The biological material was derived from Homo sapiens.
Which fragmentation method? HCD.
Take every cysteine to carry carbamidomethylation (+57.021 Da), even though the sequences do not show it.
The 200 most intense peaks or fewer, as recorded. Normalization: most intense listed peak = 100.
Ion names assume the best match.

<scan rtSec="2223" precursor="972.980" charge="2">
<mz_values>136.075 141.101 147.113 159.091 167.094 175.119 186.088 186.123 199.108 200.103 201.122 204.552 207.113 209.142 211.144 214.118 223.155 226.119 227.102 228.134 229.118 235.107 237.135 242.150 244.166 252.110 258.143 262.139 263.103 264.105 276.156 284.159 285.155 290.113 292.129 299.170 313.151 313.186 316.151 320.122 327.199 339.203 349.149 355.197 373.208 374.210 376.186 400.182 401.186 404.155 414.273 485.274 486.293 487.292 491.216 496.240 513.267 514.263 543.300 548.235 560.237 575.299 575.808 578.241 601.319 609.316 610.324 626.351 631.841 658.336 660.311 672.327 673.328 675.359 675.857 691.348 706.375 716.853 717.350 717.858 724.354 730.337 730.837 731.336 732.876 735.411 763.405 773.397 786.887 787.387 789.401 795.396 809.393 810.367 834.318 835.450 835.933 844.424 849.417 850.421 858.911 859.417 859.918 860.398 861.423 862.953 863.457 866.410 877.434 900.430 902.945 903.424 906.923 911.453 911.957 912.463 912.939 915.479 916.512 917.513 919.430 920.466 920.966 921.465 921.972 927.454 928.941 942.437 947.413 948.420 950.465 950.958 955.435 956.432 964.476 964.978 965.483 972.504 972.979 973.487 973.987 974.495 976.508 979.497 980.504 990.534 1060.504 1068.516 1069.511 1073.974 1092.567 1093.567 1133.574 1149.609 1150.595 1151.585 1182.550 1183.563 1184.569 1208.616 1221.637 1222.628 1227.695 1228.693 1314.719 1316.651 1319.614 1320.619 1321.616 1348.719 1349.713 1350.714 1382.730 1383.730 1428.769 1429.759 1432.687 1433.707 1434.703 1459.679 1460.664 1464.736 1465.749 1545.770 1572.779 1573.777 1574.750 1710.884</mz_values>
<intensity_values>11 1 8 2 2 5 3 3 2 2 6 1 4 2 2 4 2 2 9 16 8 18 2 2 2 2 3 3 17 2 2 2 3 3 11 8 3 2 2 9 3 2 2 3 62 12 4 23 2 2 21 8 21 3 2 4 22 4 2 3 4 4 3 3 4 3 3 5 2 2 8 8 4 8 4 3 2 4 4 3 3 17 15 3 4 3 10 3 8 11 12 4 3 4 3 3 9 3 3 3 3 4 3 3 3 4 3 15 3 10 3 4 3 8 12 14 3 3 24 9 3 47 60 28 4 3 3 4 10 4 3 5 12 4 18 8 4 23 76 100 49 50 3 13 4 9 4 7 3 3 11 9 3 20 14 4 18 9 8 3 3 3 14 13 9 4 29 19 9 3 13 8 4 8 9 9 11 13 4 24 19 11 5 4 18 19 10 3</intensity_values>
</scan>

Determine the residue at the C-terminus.
Lysine [K].

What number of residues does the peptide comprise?
17 residues.

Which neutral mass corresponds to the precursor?
With 1.00728 as the proton mass, (m/z − 1.00728) × 2 = 1943.945 Da.

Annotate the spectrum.
y1 +K 147.113, y2 +E 276.156, y3 +P 373.208, y4 +L 486.293, y5 +D 601.319, y7 +GH 795.396, y8 +C 955.435, y9 +L 1068.516, y10 +N 1182.550, y11 +H 1319.614, y11^2+ 660.311, y12 +I 1432.687, y12^2+ 716.853, y13 +I 1545.770, y13^2+ 773.397, y16^2+ +LGN 915.479, b2 +DL 229.118, b4 +GN 400.182, b5 +I 513.267, b6 +I 626.351, b7 +H 763.405, b9 +NL 990.534, b13 1459.679, b13^2+ 730.337, b14 +L 1572.779, b14^2+ 786.887, y3-H2O 355.197, b5-NH3 496.240, b6-NH3 609.316, a2 201.122, a3 258.143, a5 485.274, a7 735.411, precursor-NH3^2+ 964.476, precursor^2+ 972.979, int LGN 285.155, y3 isotope 374.210, b4 isotope 401.186, y4 isotope 487.292, y12^2+ isotope 717.350, y12^2+ 2nd isotope 717.858, b13^2+ isotope 730.837, b13^2+ 2nd isotope 731.336, b14^2+ isotope 787.387, y8 isotope 956.432, precursor-NH3^2+ isotope 964.978, precursor-NH3^2+ 2nd isotope 965.483, precursor^2+ isotope 973.487, precursor^2+ 2nd isotope 973.987, precursor^2+ 3rd isotope 974.495, y9 isotope 1069.511, y10 isotope 1183.563, y10 2nd isotope 1184.569, y11 isotope 1320.619, y11 2nd isotope 1321.616, b14 isotope 1573.777

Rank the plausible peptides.
1) DLGNIIHNLCGHDLPEK, 0.99

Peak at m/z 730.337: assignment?
m/z 730.337 represents b13^2+, namely the first 13 residues (DLGNIIHNLCGHD), charge 2+.

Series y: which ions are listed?
y1, y2, y3, y4, y5, y7, y8, y9, y10, y11, y12, y13 and y16.

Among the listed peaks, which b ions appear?
b2, b4, b5, b6, b7, b9, b13 and b14.

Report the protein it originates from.
Phosphoinositide 3-kinase regulatory subunit 4 (PIK3R4, Q99570), residues 349 to 365.